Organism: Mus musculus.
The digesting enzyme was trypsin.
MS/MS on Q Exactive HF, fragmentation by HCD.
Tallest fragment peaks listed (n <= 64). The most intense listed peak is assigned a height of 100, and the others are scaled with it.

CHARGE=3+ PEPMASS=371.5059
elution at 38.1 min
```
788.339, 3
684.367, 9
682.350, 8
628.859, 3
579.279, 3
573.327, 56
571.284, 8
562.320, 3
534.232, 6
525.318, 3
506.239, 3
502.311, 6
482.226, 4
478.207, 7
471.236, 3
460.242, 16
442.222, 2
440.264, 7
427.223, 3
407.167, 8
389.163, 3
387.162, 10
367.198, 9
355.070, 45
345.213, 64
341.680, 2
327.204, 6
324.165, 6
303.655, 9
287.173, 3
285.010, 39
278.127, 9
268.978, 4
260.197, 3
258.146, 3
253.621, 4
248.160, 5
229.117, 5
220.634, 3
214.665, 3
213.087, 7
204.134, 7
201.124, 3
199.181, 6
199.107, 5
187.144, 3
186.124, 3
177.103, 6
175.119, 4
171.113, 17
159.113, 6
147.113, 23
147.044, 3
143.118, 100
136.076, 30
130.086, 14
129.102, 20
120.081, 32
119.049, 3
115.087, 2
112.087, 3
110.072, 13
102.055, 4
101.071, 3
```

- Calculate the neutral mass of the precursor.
  Applying (m/z − 1.00728) × 3 yields 1111.496 Da.

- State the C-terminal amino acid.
  Lysine, symbol K.

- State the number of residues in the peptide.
  Number of residues: 9.

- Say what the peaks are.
  112.087 (immonium R-NH3), 120.081 (immonium F), 129.102 (y(1)-H2O), 130.086 (y(1)-NH3), 136.076 (immonium Y), 147.113 (y(1)), 186.124 (y(2)-H2O), 204.134 (y(2)), 367.198 (y(3)), 387.162 (b(3)), 482.226 (y(4)), 506.239 (a(4)), 534.232 (b(4)), 579.279 (y(5))

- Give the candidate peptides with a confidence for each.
  DDRFPDYGK
ID confidence: 99%

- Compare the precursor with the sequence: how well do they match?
  Calculated m/z 371.5051 implies an error of +2.2 ppm.

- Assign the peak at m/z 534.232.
  The identity of the m/z 534.232 peak is b(4): the first 4 residues (DDRF), charge 1+.

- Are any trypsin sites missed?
  missed=1; after R3.